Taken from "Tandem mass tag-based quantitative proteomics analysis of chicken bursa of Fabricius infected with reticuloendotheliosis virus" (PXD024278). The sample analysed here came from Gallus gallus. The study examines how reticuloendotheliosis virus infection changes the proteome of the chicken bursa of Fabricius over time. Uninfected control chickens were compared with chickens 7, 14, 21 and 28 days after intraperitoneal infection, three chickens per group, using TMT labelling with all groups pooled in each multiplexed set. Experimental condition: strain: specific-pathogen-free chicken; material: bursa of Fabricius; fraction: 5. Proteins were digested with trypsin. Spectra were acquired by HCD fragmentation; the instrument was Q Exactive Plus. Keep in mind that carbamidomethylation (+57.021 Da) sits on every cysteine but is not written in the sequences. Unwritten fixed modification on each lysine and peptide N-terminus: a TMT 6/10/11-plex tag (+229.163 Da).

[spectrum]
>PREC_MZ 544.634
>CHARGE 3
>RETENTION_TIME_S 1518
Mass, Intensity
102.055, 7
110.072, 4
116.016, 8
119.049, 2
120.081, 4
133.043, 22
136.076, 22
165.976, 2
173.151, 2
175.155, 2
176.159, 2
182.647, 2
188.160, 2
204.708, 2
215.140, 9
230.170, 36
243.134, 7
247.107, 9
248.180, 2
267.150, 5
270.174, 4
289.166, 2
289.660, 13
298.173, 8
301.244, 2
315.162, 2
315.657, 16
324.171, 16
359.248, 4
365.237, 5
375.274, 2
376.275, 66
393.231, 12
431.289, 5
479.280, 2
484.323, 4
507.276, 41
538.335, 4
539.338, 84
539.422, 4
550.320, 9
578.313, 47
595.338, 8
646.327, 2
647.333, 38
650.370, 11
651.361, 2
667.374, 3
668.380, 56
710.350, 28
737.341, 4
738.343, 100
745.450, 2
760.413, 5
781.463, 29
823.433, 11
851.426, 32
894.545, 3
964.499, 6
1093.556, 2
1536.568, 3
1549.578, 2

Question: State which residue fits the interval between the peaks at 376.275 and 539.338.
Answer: That is a gap of 163.063, so it matches tyrosine (Y) (residue mass 163.063).

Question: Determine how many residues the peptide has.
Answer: A total of 9 residues.

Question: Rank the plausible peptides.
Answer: YNACILEYK (confidence 99%)

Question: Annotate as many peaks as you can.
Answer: 102.055: imm(E) | 133.043: imm(C(cam)) | 136.076: imm(Y) | 215.140: int. LE-CO | 230.170: intact tag | 243.134: int. LE | 270.174: y2²⁺ | 359.248: y1-NH3 | 365.237: a1 | 376.275: y1 | 393.231: b1 | 479.280: a2 | 507.276: b2 | 539.338: y2 | 550.320: a3 | 578.313: b3 | 650.370: y3-H2O | 668.380: y3 | 710.350: a4 | 738.343: b4 | 781.463: y4 | 823.433: a5 | 851.426: b5 | 894.545: y5 | 1093.556: b7

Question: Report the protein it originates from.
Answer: DNA damage-binding protein 1 (DDB1, Q805F9), residues 84 to 92.

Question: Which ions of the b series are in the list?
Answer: b1, b2, b3, b4, b5 and b7.

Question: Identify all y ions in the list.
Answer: y1, y2, y3, y4 and y5.